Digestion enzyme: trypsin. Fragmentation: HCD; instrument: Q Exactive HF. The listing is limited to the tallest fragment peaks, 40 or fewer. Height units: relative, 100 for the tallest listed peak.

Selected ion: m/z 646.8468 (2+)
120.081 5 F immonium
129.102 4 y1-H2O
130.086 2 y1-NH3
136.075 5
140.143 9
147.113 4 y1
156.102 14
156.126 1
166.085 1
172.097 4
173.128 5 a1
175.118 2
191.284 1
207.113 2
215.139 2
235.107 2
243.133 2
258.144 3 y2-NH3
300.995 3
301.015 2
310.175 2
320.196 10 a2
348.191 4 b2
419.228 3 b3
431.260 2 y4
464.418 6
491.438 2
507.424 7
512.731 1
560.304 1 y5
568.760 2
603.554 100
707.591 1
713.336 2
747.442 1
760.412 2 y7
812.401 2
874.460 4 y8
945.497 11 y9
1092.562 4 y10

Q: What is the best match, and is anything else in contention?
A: {"K(+72.02)FANSLEGVQK": "90%"}

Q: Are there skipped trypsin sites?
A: None present.

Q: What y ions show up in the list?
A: y1, y4, y5, y7, y8, y9 and y10.

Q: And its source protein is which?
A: Spectrin beta chain (LOC113203990, A0A9C6XBU1, Frankliniella occidentalis), residues 323 to 333; the same sequence is also encoded elsewhere (other genes: 1).

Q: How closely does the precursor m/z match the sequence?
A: The calculated value is m/z 646.8459, and the resulting error is +1.4 ppm.